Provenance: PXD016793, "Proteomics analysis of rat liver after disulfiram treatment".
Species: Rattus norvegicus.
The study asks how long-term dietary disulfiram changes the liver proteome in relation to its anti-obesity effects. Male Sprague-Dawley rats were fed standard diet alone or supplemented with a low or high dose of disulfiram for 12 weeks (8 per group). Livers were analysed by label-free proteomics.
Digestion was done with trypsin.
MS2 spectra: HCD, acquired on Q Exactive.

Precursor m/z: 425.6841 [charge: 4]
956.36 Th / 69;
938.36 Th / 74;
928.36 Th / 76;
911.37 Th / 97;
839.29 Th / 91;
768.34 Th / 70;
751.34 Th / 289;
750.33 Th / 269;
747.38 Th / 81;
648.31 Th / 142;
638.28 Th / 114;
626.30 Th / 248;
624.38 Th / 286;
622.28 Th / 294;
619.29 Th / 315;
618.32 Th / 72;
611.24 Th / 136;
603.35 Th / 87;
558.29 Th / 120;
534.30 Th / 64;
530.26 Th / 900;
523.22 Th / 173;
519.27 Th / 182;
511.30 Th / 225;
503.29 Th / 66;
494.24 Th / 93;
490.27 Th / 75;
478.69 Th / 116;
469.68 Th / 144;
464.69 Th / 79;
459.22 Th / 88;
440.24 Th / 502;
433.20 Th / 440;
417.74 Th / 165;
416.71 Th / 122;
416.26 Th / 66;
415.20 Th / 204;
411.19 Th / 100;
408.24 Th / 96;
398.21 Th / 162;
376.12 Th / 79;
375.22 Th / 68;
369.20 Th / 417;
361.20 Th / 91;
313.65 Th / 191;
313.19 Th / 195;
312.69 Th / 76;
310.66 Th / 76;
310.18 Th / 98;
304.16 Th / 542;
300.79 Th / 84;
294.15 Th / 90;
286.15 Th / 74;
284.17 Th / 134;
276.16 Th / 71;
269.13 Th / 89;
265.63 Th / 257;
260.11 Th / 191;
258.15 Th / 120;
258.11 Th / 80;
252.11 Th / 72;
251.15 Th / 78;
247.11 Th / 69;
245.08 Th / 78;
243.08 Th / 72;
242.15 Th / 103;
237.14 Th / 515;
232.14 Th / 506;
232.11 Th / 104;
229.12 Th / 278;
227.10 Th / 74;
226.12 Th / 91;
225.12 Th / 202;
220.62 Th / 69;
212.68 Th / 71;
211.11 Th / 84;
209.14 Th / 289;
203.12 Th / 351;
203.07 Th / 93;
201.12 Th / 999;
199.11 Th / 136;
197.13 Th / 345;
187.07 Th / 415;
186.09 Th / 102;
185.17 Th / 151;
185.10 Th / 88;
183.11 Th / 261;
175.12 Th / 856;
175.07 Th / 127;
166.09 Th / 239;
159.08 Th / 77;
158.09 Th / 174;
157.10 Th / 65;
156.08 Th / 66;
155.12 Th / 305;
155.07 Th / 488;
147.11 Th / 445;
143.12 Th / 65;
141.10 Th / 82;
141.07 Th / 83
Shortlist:
1. VC(+57.02)YHHGDSVDPEER (99%)
PTMs: carbamidomethylation on C2
Elemental formula: C70H102N22O26S
Monoisotopic mass: 1698.7056 Da
Precursor mass error: +1.0 ppm
Share of listed intensity explained: 22%
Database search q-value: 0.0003
Residues the ladder does not order: V1-C2, Y3-G6, D7-S8, V9-D10
Ion assignments:
ion	m/z
y1-NH3	158.09
y1	175.12
a2	232.11
b6+++	252.11
b2	260.11
y4++	265.63
y2-H2O	286.15
y2	304.16
y3-H2O	415.20
y3	433.20
b8-H2O++	469.68
b8++	478.69
y4	530.26
b8-H2O	938.36